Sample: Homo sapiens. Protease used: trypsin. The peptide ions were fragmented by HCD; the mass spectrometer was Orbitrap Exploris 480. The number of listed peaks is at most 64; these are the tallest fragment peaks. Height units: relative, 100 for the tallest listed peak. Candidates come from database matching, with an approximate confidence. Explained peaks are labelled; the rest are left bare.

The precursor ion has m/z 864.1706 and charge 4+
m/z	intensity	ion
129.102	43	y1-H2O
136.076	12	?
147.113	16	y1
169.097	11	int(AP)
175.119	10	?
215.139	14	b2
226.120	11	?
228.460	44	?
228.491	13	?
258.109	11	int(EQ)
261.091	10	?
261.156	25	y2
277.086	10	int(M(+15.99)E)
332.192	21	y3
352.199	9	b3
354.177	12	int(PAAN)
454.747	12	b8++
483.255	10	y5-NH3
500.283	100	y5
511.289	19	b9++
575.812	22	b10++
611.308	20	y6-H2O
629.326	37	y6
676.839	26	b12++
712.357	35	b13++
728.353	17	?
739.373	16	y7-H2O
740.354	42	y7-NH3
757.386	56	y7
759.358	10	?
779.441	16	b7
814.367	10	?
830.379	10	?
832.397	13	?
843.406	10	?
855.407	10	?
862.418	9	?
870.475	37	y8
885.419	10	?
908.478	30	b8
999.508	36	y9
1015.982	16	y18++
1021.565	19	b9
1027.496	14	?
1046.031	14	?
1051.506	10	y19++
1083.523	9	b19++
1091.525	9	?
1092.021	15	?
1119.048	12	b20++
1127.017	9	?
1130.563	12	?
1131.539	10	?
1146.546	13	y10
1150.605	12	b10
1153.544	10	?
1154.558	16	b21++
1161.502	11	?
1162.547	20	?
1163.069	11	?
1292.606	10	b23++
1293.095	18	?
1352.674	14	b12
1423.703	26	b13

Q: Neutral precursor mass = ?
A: The calculation (m/z − 1.00728) × 4 returns 3452.653 Da.

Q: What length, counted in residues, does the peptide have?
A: 31 residues long.

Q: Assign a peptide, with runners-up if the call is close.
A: {"ITHKGEIEIESDAPMKEQEAAM(+15.99)EIQEPAANK": "near certain"}